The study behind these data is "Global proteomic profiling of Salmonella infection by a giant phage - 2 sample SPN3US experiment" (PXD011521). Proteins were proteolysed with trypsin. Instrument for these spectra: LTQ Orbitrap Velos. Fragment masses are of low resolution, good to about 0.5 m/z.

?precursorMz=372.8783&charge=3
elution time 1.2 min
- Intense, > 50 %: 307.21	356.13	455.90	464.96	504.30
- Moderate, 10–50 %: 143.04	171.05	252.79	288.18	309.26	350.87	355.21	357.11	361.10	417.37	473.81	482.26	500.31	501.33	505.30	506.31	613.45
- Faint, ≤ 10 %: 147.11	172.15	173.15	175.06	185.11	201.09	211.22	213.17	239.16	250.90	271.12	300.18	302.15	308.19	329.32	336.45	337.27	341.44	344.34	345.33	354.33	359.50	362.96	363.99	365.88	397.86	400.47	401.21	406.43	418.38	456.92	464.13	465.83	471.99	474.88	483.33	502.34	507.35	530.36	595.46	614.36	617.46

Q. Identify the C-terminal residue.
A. R (arginine).

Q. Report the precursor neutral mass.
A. The calculation (m/z − 1.00728) × 3 returns 1115.613 Da.

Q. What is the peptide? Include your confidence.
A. GIETVLSELR (confidence 0.99)

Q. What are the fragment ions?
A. a2+ = 143.04, b2+ = 171.05, y1+ = 175.06, y4++ = 252.79, y2-NH3+ = 271.12, y2+ = 288.18, b3+ = 300.18, b6++ = 307.21, y5++ = 309.26, b7++ = 350.87, b4+ = 401.21, b8-H2O++ = 406.43, y3+ = 417.37, y3+ isotope = 418.38, y8++ = 473.81, b5-H2O+ = 482.26, b5-H2O+ isotope = 483.33, b5+ = 500.31, b5+ isotope = 501.33, y4+ = 504.30, y4+ isotope = 505.30, y9++ = 530.36, b6+ = 613.45, b6+ isotope = 614.36, y5+ = 617.46

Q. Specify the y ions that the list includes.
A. y1, y2, y3, y4, y5, y8 and y9.

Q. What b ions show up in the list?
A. b2, b3, b4, b5, b6 and b7.

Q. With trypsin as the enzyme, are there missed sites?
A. None.